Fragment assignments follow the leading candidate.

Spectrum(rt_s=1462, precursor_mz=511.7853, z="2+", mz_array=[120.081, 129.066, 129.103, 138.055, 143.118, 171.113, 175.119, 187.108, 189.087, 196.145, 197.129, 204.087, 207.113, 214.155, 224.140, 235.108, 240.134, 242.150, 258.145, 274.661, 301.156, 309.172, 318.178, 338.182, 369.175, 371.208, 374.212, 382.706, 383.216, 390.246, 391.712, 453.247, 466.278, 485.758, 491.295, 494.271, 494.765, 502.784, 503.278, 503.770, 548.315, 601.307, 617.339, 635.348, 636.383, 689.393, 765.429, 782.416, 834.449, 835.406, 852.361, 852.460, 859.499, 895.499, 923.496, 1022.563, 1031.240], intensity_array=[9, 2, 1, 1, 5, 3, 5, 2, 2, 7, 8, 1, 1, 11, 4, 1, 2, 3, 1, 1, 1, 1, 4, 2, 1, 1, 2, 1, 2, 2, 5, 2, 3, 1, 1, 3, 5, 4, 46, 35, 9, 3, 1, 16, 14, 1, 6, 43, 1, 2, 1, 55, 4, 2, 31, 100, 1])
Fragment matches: 143.118: a2; 171.113: b2; 240.134: b3-18; 258.145: b3; 338.182: y2; 369.175: b4-18; 374.212: y6-18(2+); 383.216: y6(2+); 453.247: y8-18(2+); 466.278: y3; 502.784: precursor-18(2+); 636.383: y5; 765.429: y6; 834.449: y7-18; 852.460: y7; 923.496: y8; 1022.563: precursor
Putative IDs:
- VASEGIKRY (confidence 0.99)
PTMs: none | Calculated mass: 1021.5556 Da | Precursor mass error: +0.4 ppm | Intensity explained: 48% | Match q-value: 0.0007 | Measured neutral mass: 1021.556 Da
Probably co-isolated: QIFSGTSKR (2+), giving 175.119: y1; 242.150: b2; 390.246: y3; 491.295: y4; 548.315: y5; 635.348: y6; 782.416: y7; 895.499: y8

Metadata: Source species: Homo sapiens. Recorded for this sample: material: primary tumor tissue (colon); clinical group: colorectal adenocarcinoma; extract: HLA class I peptides (W6/32 immunoprecipitation). These peptides were analyzed without prior protease digestion. The mass spectrometer was Orbitrap Ascend.